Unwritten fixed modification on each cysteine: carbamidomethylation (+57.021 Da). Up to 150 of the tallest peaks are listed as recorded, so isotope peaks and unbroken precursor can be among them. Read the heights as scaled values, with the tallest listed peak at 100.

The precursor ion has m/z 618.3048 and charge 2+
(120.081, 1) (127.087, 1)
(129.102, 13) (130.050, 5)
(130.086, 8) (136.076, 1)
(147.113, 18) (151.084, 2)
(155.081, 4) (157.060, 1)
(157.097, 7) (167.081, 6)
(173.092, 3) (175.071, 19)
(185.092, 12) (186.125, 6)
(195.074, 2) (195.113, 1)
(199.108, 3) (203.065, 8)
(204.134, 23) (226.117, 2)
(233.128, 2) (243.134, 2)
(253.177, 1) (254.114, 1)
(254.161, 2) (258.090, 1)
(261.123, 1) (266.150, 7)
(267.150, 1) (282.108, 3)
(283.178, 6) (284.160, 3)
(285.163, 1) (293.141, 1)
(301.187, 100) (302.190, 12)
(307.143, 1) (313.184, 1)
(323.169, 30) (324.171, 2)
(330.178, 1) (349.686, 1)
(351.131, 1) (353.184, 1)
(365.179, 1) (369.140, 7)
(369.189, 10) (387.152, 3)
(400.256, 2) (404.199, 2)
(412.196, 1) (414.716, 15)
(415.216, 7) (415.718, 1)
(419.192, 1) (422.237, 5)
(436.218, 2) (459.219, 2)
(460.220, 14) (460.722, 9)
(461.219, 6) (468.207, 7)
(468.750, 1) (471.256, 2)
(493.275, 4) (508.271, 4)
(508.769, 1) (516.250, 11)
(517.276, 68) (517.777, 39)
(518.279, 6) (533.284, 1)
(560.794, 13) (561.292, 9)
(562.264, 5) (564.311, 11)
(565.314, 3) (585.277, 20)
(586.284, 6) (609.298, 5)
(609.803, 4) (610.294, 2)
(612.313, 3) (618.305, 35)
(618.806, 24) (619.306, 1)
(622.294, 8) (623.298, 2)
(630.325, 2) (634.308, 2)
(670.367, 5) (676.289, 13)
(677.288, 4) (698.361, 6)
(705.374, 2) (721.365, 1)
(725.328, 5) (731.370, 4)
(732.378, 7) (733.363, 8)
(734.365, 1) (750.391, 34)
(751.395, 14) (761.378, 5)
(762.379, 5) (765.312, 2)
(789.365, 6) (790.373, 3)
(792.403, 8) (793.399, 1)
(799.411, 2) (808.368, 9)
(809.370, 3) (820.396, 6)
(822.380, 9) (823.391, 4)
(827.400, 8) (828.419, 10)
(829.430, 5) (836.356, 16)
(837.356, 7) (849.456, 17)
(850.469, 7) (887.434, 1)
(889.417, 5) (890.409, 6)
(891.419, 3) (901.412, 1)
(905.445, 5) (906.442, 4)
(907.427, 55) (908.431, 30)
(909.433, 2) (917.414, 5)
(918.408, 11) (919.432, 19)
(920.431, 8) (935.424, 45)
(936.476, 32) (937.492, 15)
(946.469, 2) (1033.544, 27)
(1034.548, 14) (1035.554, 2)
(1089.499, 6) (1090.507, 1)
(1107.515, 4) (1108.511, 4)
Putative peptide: unknown
Observed mass: 1234.595 Da

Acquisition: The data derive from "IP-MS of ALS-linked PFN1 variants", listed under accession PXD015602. Taxon: Homo sapiens. Conditions of this sample: extract: immunoprecipitation of PFN1; genotype: wild-type PFN1. Digest: trypsin. Peptides were fragmented with HCD and the spectra were recorded on Q Exactive.